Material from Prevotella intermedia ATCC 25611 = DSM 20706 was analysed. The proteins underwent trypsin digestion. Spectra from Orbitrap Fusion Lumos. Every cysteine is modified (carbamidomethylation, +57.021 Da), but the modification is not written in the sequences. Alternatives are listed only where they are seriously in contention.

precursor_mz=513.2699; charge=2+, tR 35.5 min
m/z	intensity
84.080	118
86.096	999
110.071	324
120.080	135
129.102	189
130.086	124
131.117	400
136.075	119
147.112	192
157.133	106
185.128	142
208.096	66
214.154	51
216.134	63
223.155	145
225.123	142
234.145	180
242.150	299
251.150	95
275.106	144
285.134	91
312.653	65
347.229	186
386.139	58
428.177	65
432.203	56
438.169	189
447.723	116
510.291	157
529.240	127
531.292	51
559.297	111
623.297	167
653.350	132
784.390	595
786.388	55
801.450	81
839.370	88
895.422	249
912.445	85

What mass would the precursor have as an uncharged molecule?
1024.525 Da, i.e. (m/z − 1.00728) × 2.

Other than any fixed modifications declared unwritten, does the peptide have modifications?
Yes, record methylation on E4.

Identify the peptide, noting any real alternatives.
LQME[Methyl]YLSK
Est. probability: 90%

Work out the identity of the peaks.
Imm-L/I (86.096) | y6 (784.390) | b2 (242.150) | y7-NH3 (895.422) | y1 (147.112) | internal ME[Methyl]Y (438.169) | y1-H2O (129.102) | y3 (347.229) | y2 (234.145) | y4 (510.291) | internal ME[Methyl] (275.106) | b2-NH3 (225.123) | y5 (653.350) | y1-NH3 (130.086) | Imm-Y (136.075) | Imm-K-NH3 (84.080) | y7-H2O²⁺ (447.723) | y7 (912.445) | y2-H2O (216.134) | a2 (214.154)

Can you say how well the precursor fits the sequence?
Error -1.0 ppm vs. calculated m/z 513.2704.

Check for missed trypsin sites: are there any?
None.

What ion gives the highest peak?
The peak at m/z 86.096 is Imm-L/I: the immonium ion of leucine or isoleucine.